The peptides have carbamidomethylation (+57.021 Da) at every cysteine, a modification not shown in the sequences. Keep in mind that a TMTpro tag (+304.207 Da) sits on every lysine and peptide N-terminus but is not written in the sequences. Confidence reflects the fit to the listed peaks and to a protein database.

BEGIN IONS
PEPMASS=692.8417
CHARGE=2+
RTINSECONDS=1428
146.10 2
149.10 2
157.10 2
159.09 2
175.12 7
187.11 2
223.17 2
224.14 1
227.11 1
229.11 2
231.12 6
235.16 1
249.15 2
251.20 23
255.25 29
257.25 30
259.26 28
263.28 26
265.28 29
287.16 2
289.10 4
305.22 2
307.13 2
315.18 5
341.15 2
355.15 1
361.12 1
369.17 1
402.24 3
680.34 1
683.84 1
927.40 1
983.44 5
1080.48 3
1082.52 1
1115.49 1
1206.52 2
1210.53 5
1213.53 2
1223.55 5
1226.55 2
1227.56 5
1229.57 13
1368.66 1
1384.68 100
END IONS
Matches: {"SQCSTDVQR": "strong"}
Molecular formula: C48[13C]7H94N16[15N]2O21S
Matched intensity: 32%
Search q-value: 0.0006
Neutral mass: 1383.669 Da
Residues whose order the peaks leave open: S1-C3, S4-D6
Fragment annotation: 175.12 (y1 +R) | 402.24 (y3 +VQ) | 680.34 (b3 +SQC) | 983.44 (b6 +STD) | 1082.52 (b7 +V) | 683.84 (precursor-H2O++) | 1384.68 (precursor)

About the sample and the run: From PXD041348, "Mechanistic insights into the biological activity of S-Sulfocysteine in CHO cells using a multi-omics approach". The analysed material came from Cricetulus griseus. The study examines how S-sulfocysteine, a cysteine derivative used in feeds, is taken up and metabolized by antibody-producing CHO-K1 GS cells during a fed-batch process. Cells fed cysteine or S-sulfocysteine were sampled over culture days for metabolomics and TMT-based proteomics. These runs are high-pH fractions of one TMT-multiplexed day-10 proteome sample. Protein digestion was performed with trypsin. Recorded on timsTOF Pro.